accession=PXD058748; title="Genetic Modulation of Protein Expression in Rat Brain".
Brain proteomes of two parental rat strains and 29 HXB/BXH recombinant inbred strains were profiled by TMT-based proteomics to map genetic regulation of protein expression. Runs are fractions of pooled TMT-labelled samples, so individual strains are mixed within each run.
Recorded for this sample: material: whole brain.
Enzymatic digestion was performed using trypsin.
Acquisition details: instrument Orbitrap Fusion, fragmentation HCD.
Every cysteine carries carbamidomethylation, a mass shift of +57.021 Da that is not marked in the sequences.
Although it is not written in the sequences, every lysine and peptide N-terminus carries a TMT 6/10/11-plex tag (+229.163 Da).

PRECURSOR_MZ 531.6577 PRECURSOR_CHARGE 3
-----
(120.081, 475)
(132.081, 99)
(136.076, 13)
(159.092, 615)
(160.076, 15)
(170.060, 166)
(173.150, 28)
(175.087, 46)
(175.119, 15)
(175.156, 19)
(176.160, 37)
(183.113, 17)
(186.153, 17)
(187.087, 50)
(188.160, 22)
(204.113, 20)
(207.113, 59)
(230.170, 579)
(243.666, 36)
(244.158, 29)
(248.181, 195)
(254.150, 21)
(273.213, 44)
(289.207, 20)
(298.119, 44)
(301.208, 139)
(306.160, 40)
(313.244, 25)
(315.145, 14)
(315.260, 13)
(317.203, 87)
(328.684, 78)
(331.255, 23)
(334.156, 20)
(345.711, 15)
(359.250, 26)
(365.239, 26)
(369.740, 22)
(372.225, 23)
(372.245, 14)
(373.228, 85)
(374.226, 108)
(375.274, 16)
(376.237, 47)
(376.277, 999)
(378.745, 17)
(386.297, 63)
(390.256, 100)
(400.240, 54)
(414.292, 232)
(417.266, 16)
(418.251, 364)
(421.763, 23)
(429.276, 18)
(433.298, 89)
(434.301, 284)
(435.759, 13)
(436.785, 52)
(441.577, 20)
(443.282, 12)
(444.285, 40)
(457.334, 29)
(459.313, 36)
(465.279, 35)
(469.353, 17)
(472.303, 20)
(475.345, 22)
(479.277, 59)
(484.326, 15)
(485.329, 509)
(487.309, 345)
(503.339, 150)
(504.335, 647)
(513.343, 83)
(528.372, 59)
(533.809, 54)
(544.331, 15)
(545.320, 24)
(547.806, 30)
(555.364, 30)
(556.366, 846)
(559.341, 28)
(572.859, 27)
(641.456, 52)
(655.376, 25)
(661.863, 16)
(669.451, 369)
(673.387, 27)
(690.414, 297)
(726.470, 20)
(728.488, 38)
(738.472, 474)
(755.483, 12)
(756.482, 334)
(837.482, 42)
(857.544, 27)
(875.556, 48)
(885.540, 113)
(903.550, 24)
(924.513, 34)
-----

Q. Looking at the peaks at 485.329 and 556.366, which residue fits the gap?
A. Observed difference: 71.037. Matching residue: alanine (A). Residue mass: 71.037.

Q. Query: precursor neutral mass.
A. Taking the proton mass 1.00728 off the m/z and then multiplying by 3 gives 1591.951 Da.

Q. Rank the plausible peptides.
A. AIAALSFWQK - very high

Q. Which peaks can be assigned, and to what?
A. 376.277 [y1], 504.335 [y2], 690.414 [y3], 345.711 [y3++], 837.482 [y4], 924.513 [y5], 301.208 [b1], 414.292 [b2], 485.329 [b3], 556.366 [b4], 669.451 [b5], 756.482 [b6], 903.550 [b7], 359.250 [y1-NH3], 487.309 [y2-NH3], 244.158 [y2-NH3++], 673.387 [y3-NH3], 738.472 [b6-H2O], 885.540 [b7-H2O], 273.213 [a1], 386.297 [a2], 457.334 [a3], 528.372 [a4], 641.456 [a5], 728.488 [a6], 875.556 [a7], 306.160 [int. FW-CO], 315.145 [int. WQ], 334.156 [int. FW], 120.081 [immonium F], 159.092 [immonium W], 230.170 [whole tag]

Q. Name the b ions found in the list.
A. b1, b2, b3, b4, b5, b6 and b7.

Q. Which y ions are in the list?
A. y1, y2, y3, y4 and y5.